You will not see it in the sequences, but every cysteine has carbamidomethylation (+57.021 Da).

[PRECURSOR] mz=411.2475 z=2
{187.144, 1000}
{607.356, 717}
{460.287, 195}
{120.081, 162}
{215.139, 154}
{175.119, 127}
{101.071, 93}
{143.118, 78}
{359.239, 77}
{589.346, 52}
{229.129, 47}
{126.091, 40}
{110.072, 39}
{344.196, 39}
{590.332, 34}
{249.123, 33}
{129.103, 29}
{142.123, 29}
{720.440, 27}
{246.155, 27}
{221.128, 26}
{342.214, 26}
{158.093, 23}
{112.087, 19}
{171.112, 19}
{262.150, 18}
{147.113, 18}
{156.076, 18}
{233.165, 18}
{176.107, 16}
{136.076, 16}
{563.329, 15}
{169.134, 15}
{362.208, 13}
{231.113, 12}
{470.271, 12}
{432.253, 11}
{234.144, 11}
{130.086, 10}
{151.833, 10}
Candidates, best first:
1. TLFTIAR (99%)
Modified residues: none | Elemental formula: C38H64N10O10 | Precursor error: -0.3 ppm | Intensity explained: 85% | Backbone bonds with an ion: 6 of 6 | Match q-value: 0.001 | Observed mass: 820.480 Da | Residues whose order the peaks leave open: none
Assignments: 112.09 [R-NH3 immonium]; 120.08 [F immonium]; 158.09 [y1-NH3]; 175.12 [y1]; 187.14 [a2]; 215.14 [b2]; 221.13 [int(FT-CO)]; 229.13 [y2-NH3]; 231.11 [int(FT-H2O)]; 246.16 [y2]; 249.12 [int(FT)]; 342.21 [y3-NH3]; 344.20 [b3-H2O]; 359.24 [y3]; 362.21 [b3]; 460.29 [y4]; 589.35 [y5-H2O]; 590.33 [y5-NH3]; 607.36 [y5]; 720.44 [y6]

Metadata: Taxon: Streptomyces coelicolor. Experimental condition: strain: M145; material: mycelium cells; medium: TSB with 50 mM glucose; time: log phase, 2 days. The protein sample was treated with trypsin for digestion. Setup: Q Exactive HF-X, HCD.